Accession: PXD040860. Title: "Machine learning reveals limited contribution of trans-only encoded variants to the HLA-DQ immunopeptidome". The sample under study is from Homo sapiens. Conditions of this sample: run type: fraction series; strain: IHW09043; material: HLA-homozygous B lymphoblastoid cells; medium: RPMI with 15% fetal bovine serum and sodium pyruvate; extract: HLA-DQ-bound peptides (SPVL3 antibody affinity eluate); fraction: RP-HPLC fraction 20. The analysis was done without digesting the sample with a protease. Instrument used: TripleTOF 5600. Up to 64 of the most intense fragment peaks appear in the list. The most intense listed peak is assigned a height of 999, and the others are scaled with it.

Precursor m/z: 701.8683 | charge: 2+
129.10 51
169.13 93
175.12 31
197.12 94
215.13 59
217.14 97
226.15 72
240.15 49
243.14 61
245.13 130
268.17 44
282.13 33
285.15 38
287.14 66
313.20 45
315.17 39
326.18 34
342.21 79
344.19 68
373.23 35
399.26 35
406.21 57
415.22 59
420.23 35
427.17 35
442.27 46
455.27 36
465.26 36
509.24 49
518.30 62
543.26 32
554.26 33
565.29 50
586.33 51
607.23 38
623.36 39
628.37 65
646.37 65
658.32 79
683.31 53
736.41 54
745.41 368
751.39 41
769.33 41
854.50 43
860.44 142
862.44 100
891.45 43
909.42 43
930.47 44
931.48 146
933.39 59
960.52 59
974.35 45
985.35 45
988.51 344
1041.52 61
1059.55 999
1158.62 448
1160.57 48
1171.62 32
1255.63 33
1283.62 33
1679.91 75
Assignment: FPVAGADVQTLRE
P(correct): 99%
Formula: C62H99N17O20
Explained intensity: 53%
Bonds covered: 7 of 12
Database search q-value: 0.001
Neutral mass: 1401.722 Da
Order taken from the database: F1-P2, V8-Q9, T10-E13
Fragment ions: y(4) (518.30), y(6) (745.41), y(7) (860.44), y(8) (931.48), y(9) (988.51), y(10) (1059.55), y(11) (1158.62), b(2) (245.13), b(7) (658.32), y(2)-NH3 (287.14), y(10)-H2O (1041.52), int PVA (268.17), int VQTL (442.27)